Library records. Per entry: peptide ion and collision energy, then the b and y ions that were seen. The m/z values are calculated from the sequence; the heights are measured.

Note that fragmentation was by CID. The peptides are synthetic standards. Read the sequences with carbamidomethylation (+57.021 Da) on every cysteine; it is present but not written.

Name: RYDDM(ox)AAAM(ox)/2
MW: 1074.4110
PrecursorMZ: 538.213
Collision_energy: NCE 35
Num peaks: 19
166.053 28 y(1)
237.090 49 y(2)
275.616 1 b(4)++
308.127 14 y(3)
320.172 1 b(2)
349.134 1 b(5)++
379.165 7 y(4)
384.653 1 b(6)++
420.171 8 b(7)++
435.199 2 b(3)
455.690 14 b(8)++
526.200 2 y(5)
550.226 3 b(4)
641.227 2 y(6)
697.261 9 b(5)
756.254 1 y(7)
768.298 24 b(6)
839.335 88 b(7)
910.372 100 b(8)

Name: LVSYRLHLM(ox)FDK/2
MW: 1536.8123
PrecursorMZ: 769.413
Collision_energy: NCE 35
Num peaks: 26
262.140 4 y(2)
300.192 1 b(3)
409.208 12 y(3)
435.253 6 b(7)++
460.239 4 y(7)++
463.255 3 b(4)
491.795 5 b(8)++
538.289 9 y(8)++
556.244 16 y(4)
565.313 17 b(9)++
619.356 23 b(5)
638.847 19 b(10)++
663.337 40 y(10)++
669.328 16 y(5)
696.361 100 b(11)++
732.440 43 b(6)
806.387 10 y(6)
869.499 38 b(7)
919.471 8 y(7)
982.583 41 b(8)
1075.572 5 y(8)
1129.619 15 b(9)
1238.635 3 y(9)
1276.687 6 b(10)
1325.667 7 y(10)
1391.714 19 b(11)

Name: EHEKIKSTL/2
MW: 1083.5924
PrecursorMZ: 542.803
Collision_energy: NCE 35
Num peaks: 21
233.150 19 y(2)
267.109 39 b(2)
281.184 1 y(5)++
320.182 15 y(3)
345.231 5 y(6)++
383.216 7 b(6)++
396.151 21 b(3)
409.753 3 y(7)++
426.732 4 b(7)++
448.277 53 y(4)
477.256 48 b(8)++
478.282 100 y(8)++
524.246 24 b(4)
561.361 30 y(5)
637.330 19 b(5)
689.456 39 y(6)
765.425 17 b(6)
818.498 88 y(7)
852.457 4 b(7)
953.505 2 b(8)
955.557 15 y(8)